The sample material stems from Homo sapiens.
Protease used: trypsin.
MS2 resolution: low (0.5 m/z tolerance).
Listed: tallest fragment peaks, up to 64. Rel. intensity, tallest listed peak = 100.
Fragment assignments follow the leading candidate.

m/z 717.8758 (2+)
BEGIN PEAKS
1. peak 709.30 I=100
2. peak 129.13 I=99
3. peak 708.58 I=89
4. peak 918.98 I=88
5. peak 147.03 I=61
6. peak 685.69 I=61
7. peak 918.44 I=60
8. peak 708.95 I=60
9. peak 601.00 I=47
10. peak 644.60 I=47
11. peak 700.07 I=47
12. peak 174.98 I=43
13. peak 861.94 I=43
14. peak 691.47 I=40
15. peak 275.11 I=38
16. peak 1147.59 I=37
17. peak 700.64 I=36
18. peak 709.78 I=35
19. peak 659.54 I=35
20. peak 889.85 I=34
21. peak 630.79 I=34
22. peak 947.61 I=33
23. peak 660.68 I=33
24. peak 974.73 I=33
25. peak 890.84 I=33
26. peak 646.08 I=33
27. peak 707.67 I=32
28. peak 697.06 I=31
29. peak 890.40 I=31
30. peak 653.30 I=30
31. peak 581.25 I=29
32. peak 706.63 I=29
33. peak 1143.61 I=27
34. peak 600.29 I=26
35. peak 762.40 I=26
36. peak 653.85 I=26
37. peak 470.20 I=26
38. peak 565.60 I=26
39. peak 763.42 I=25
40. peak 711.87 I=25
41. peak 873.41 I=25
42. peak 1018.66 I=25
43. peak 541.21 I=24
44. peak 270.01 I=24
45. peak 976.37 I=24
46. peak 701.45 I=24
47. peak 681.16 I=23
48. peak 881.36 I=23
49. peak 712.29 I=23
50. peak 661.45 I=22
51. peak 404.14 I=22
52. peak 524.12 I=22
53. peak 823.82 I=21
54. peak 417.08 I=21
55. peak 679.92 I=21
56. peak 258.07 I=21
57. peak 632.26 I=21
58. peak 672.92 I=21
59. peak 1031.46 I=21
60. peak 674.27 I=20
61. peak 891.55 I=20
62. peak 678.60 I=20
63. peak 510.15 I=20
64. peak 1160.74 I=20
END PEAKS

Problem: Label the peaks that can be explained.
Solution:
m/z 147.03: y(1)
m/z 275.11: y(2)
m/z 404.14: y(3)
m/z 947.61: y(9)
m/z 1018.66: y(10)
m/z 1147.59: y(11)
m/z 653.30: y(13)^2
m/z 417.08: b(4)
m/z 646.08: b(7)
m/z 918.44: b(10)
m/z 1031.46: b(11)
m/z 1160.74: b(12)
m/z 129.13: y(1)-H2O
m/z 258.07: y(2)-NH3
m/z 270.01: b(3)-H2O
m/z 470.20: b(5)-H2O
m/z 1143.61: b(12)-NH3
m/z 708.58: p-H2O^2

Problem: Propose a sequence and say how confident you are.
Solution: EGTEASASKGLEKK
Probability correct: 99%
Other possibilities: -

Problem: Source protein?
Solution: Signal peptide peptidase (HM13, Q8TCT9), residues 362 to 375.

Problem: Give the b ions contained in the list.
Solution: b4, b7, b10, b11 and b12.

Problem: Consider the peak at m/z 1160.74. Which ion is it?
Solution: Identity of m/z 1160.74: b(12) - the first 12 residues (EGTEASASKGLE), charge 1+.

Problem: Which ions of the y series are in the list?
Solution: y1, y2, y3, y9, y10, y11 and y13.